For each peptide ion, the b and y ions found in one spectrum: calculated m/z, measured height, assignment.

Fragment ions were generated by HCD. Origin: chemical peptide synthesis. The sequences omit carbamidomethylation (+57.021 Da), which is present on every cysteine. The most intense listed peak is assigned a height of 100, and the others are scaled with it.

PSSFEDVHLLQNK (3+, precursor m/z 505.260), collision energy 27
- 147.113 | 6.8 y(1)
- 185.092 | 19.0 b(2)
- 261.156 | 11.3 y(2)
- 272.124 | 3.6 b(3)
- 376.724 | 22.1 y(6)^2
- 389.214 | 6.2 y(3)
- 419.193 | 2.6 b(4)
- 426.259 | 63.0 y(7)^2
- 450.198 | 18.0 b(8)^2
- 483.772 | 5.4 y(8)^2
- 502.298 | 22.4 y(4)
- 506.740 | 11.0 b(9)^2
- 563.282 | 4.1 b(10)^2
- 615.382 | 31.1 y(5)
- 621.828 | 17.4 y(10)^2
- 627.312 | 6.2 b(11)^2
- 663.262 | 33.3 b(6)
- 665.344 | 56.7 y(11)^2
- 684.333 | 3.0 b(12)^2
- 708.859 | 100.0 y(12)^2
- 752.441 | 14.4 y(6)
- 762.330 | 5.3 b(7)
- 851.510 | 4.4 y(7)
- 899.389 | 1.7 b(8)
- 966.537 | 7.2 y(8)
- 1095.579 | 6.3 y(9)
- 1242.648 | 1.1 y(10)

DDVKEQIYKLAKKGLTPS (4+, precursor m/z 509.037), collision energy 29
- 106.050 | 3.6 y(1)
- 203.103 | 56.6 y(2)
- 231.061 | 13.8 b(2)
- 304.150 | 2.7 y(3)
- 330.130 | 1.5 b(3)
- 358.167 | 1.7 b(6)^2
- 402.580 | 0.5 y(11)^3
- 414.709 | 0.4 b(7)^2
- 520.631 | 2.2 b(13)^3
- 521.835 | 1.5 y(10)^2
- 525.975 | 0.7 y(14)^3
- 539.638 | 1.0 b(14)^3
- 568.673 | 10.3 y(15)^3
- 577.333 | 6.0 b(15)^3
- 587.267 | 1.4 b(5)
- 601.696 | 30.7 y(16)^3
- 603.366 | 9.4 y(11)^2
- 611.016 | 100.0 b(16)^3
- 616.830 | 1.6 b(10)^2
- 640.038 | 10.5 y(17)^3
- 643.367 | 1.4 b(17)^3
- 652.348 | 1.1 b(11)^2
- 659.908 | 2.8 y(12)^2
- 715.326 | 5.8 b(6)
- 723.938 | 1.2 y(13)^2
- 788.459 | 3.1 y(14)^2
- 801.483 | 3.4 y(8)
- 828.410 | 2.7 b(7)
- 852.506 | 0.6 y(15)^2
- 991.473 | 1.4 b(8)

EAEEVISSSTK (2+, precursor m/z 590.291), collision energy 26
- 147.113 | 2.1 y(1)
- 201.087 | 13.8 b(2)
- 248.160 | 3.0 y(2)
- 311.674 | 1.5 y(6)^2
- 330.130 | 8.1 b(3)
- 335.193 | 5.2 y(3)
- 361.208 | 1.1 y(7)^2
- 422.225 | 12.4 y(4)
- 425.729 | 1.0 y(8)^2
- 459.172 | 8.0 b(4)
- 490.251 | 2.6 y(9)^2
- 509.257 | 76.8 y(5)
- 525.769 | 0.9 y(10)^2
- 558.241 | 7.2 b(5)
- 622.341 | 100.0 y(6)
- 671.325 | 2.1 b(6)
- 721.409 | 46.5 y(7)
- 758.357 | 0.6 b(7)
- 850.452 | 30.8 y(8)
- 979.494 | 24.1 y(9)
- 1050.531 | 2.3 y(10)

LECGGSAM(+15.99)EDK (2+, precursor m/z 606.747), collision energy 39
- 147.113 | 73.4 y(1)
- 243.134 | 80.8 b(2)
- 262.140 | 67.8 y(2)
- 391.182 | 37.8 y(3)
- 538.218 | 44.3 y(4)
- 604.240 | 65.6 b(6)
- 609.255 | 42.0 y(5)
- 696.287 | 25.1 y(6)
- 753.308 | 45.4 y(7)
- 810.330 | 100.0 y(8)
- 970.360 | 34.7 y(9)
- 1099.403 | 8.1 y(10)

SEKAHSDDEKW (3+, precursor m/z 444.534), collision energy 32
- 173.092 | 62.4 b(3)^2
- 205.097 | 100.0 y(1)
- 217.082 | 49.2 b(2)
- 277.140 | 17.5 b(5)^2
- 320.656 | 4.4 b(6)^2
- 333.192 | 23.2 y(2)
- 378.170 | 13.2 b(7)^2
- 390.164 | 4.6 y(6)^2
- 416.214 | 12.1 b(4)
- 435.683 | 33.8 b(8)^2
- 458.693 | 14.7 y(7)^2
- 462.235 | 16.9 y(3)
- 494.212 | 9.7 y(8)^2
- 500.204 | 10.4 b(9)^2
- 553.273 | 23.4 b(5)
- 558.259 | 35.0 y(9)^2
- 564.252 | 12.1 b(10)^2
- 577.262 | 13.3 y(4)
- 692.289 | 13.4 y(5)
- 755.332 | 9.7 b(7)
- 779.321 | 21.1 y(6)
- 870.359 | 17.6 b(8)
- 916.380 | 6.6 y(7)
- 987.417 | 9.5 y(8)
- 999.401 | 22.6 b(9)

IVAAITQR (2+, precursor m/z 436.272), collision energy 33
- 175.119 | 31.4 y(1)
- 213.160 | 17.5 b(2)
- 284.197 | 6.7 b(3)
- 404.225 | 8.0 y(3)
- 517.309 | 12.5 y(4)
- 588.346 | 21.2 y(5)
- 659.383 | 100.0 y(6)
- 758.452 | 17.4 y(7)

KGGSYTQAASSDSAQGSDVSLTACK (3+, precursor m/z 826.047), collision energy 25
- 147.113 | 6.4 y(1)
- 186.124 | 0.8 b(2)
- 243.145 | 0.8 b(3)
- 307.143 | 27.7 y(2)
- 330.177 | 2.3 b(4)
- 361.677 | 2.3 b(7)^2
- 378.181 | 29.9 y(3)
- 397.196 | 9.9 b(8)^2
- 432.714 | 11.0 b(9)^2
- 476.230 | 12.6 b(10)^2
- 479.228 | 48.0 y(4)
- 493.241 | 9.3 b(5)
- 519.746 | 1.6 b(11)^2
- 577.260 | 15.9 b(12)^2
- 583.280 | 20.9 y(11)^2
- 592.312 | 17.8 y(5)
- 594.288 | 11.5 b(6)
- 618.798 | 6.6 y(12)^2
- 620.776 | 33.1 b(13)^2
- 656.294 | 11.4 b(14)^2
- 662.314 | 3.1 y(13)^2
- 679.344 | 58.0 y(6)
- 720.323 | 11.5 b(15)^2
- 722.347 | 21.1 b(7)
- 748.834 | 18.8 b(16)^2
- 763.344 | 1.4 y(15)^2
- 778.413 | 19.7 y(7)
- 792.350 | 3.4 b(17)^2
- 793.384 | 30.1 b(8)
- 806.860 | 2.0 y(16)^2
- 842.378 | 2.0 y(17)^2
- 849.864 | 8.6 b(18)^2
- 864.421 | 44.8 b(9)
- 893.440 | 24.2 y(8)
- 899.398 | 4.7 b(19)^2
- 942.914 | 1.9 b(20)^2
- 951.453 | 19.2 b(10)
- 980.472 | 27.9 y(9)
- 999.456 | 0.8 b(21)^2
- 1037.493 | 100.0 y(10)
- 1038.485 | 50.9 b(11)
- 1049.980 | 1.9 b(22)^2
- 1153.512 | 14.2 b(12)
- 1165.552 | 29.8 y(11)
- 1236.589 | 9.0 y(12)
- 1240.544 | 9.5 b(13)
- 1311.581 | 22.7 b(14)
- 1323.621 | 4.7 y(13)
- 1438.648 | 2.2 y(14)
- 1439.640 | 5.0 b(15)
- 1496.661 | 0.7 b(16)
- 1525.680 | 0.9 y(15)
- 1612.712 | 1.8 y(16)

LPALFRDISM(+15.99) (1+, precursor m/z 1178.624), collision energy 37
- 211.144 | 22.4 b(2)
- 282.181 | 100.0 b(3)
- 395.265 | 29.3 b(4)
- 542.334 | 12.8 b(5)
- 698.435 | 32.0 b(6)
- 813.462 | 52.4 b(7)
- 926.546 | 10.7 b(8)
- 1013.578 | 21.1 b(9)

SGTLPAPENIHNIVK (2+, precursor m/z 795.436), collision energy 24
- 147.113 | 1.9 y(1)
- 246.108 | 23.1 b(3)
- 246.181 | 2.8 y(2)
- 359.193 | 10.8 b(4)
- 359.265 | 0.9 y(3)
- 456.245 | 2.5 b(5)
- 473.308 | 2.3 y(4)
- 527.282 | 7.3 b(6)
- 532.298 | 20.0 y(9)^2
- 567.817 | 1.9 y(10)^2
- 610.367 | 3.4 y(5)
- 616.343 | 100.0 y(11)^2
- 672.885 | 13.5 y(12)^2
- 722.383 | 1.4 b(14)^2
- 723.409 | 1.3 y(13)^2
- 751.920 | 0.7 y(14)^2
- 837.494 | 2.0 y(7)
- 867.421 | 0.3 b(9)
- 966.537 | 0.5 y(8)
- 980.505 | 0.8 b(10)
- 1063.589 | 30.7 y(9)
- 1117.564 | 1.5 b(11)
- 1134.627 | 7.0 y(10)
- 1231.679 | 77.9 y(11)
- 1344.691 | 2.0 b(13)
- 1443.759 | 1.8 b(14)